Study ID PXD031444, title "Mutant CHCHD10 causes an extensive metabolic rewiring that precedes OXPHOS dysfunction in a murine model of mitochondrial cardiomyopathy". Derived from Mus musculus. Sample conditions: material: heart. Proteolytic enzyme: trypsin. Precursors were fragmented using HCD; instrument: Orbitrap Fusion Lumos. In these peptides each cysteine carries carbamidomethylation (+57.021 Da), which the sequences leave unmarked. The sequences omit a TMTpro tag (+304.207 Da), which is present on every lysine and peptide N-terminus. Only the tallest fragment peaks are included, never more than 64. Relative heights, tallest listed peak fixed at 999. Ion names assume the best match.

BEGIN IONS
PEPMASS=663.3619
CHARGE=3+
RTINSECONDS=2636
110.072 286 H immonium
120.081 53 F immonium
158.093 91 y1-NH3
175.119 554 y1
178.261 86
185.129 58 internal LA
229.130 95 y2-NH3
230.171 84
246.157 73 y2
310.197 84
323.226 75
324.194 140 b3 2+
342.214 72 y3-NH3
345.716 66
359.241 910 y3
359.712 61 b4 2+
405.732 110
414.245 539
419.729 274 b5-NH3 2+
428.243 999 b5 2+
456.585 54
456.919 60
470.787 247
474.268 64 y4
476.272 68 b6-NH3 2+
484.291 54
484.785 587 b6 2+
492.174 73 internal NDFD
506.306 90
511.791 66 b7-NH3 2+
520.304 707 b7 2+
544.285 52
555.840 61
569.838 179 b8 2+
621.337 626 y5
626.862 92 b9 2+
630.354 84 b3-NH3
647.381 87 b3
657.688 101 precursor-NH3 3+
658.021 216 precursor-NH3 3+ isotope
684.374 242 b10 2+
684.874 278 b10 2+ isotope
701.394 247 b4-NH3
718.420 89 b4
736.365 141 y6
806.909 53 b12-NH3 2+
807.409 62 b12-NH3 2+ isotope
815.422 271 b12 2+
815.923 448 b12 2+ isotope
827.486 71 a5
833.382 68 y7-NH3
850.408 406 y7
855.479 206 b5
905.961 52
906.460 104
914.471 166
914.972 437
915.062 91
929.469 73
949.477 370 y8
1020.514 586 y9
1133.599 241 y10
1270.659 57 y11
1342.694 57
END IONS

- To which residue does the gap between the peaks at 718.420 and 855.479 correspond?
  The spacing comes out at 137.059. That corresponds to histidine (H), residue mass 137.059.

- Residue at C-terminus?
  R (arginine).

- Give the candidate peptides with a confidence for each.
  RGEAHLAVNDFDLAR [very high, 99%]

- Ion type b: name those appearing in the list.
  b3, b4, b5, b6, b7, b8, b9, b10 and b12.

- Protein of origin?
  Peptidyl-prolyl cis-trans isomerase FKBP4 (Fkbp4, P30416), residues 359 to 373.

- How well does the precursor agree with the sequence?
  The expected m/z is 663.3593, making the error +3.9 ppm.